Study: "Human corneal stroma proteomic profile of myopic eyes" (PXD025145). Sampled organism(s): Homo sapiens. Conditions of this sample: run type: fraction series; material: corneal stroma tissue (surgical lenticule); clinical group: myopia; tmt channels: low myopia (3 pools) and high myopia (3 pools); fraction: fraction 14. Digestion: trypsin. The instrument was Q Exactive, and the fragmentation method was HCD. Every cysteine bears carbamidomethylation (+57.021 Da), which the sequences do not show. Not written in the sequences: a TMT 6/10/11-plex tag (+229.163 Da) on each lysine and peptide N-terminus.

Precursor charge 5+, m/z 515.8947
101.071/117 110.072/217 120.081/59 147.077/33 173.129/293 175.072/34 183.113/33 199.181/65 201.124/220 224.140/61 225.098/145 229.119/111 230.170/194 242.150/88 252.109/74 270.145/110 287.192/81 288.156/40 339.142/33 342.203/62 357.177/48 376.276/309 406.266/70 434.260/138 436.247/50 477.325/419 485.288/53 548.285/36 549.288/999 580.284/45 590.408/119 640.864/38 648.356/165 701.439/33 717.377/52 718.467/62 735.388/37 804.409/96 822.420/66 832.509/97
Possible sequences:
#1 GFDVSSILDLQLSHNQLTK selected as M+2 (very strong, 99%)
Molecular formula: C109[13C]8H191N27[15N]2O35
Calculated mass: 2572.4266 Da
Intensity explained: 95%
Cleavages seen: 12 of 18
Protein match: Keratocan (KERA, O60938)
Protein positions: 258-276
Species: Homo sapiens
Observed mass: 2574.437 Da (M+2 peak)
Order not fixed by the main ion series: I7-S13
Identified fragments: imm. Q = 101.07; imm. H = 110.07; imm. F = 120.08; int SS-CO = 147.08; int SI-CO = 173.13; int SS = 175.07; int SI-H2O = 183.11; int SI = 201.12; int SH = 225.10; int LD = 229.12; tag ion = 230.17; int LQ = 242.15; int HN = 252.11; int SSI-H2O = 270.15; b1 = 287.19; int SSI = 288.16; int SHN = 339.14; int ILD = 342.20; int DLQ = 357.18; y1 = 376.28; a2 = 406.27; b2 = 434.26; y2 = 477.33; y6 2+ = 485.29; b3 = 549.29; y3 = 590.41; y9-NH3 2+ = 640.86; b4 = 648.36; y4-NH3 = 701.44; b5-H2O = 717.38; y4 = 718.47; b5 = 735.39; b6-H2O = 804.41; b6 = 822.42; y5 = 832.51